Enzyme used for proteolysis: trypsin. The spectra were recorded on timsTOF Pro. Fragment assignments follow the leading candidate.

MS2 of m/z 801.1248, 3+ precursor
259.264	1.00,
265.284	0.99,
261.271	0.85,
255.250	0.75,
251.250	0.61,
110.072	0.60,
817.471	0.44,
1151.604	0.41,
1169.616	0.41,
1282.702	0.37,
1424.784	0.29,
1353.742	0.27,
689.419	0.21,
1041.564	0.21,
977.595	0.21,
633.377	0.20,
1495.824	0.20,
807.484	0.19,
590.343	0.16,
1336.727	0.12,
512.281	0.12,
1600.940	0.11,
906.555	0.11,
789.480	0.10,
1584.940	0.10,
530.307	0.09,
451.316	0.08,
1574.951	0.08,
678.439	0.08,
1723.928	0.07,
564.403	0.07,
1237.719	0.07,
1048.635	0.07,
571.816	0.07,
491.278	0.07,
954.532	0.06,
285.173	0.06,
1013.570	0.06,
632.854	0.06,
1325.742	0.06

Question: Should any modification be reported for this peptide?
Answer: Yes. Modification entry: a TMTpro tag on the N-terminus and a TMTpro tag on K17.

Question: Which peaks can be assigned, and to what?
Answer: imm H at 110.072, b5 at 817.471, b8-18 at 1151.604, b8 at 1169.616, b9 at 1282.702, b11 at 1424.784, b10 at 1353.742, b4 at 689.419, b7 at 1041.564, y6 at 977.595, b12 at 1495.824, y4 at 807.484, b3 at 590.343, b10-17 at 1336.727, b7-18(2+) at 512.281, y5 at 906.555, y4-18 at 789.480, y1 at 451.316, y3 at 678.439, b14 at 1723.928, y2 at 564.403, y7 at 1048.635, b2 at 491.278, b6 at 954.532, a7 at 1013.570, b9-18(2+) at 632.854, a10 at 1325.742

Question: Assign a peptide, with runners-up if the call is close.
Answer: {"[+304.2071]-DAVVQHSQLAAAVENLK[+304.2071]": 0.99}

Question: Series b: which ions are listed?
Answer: b2, b3, b4, b5, b6, b7, b8, b9, b10, b11, b12 and b14.

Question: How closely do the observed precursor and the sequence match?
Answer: The calculated m/z comes out at 801.1280, for an error of -4.0 ppm.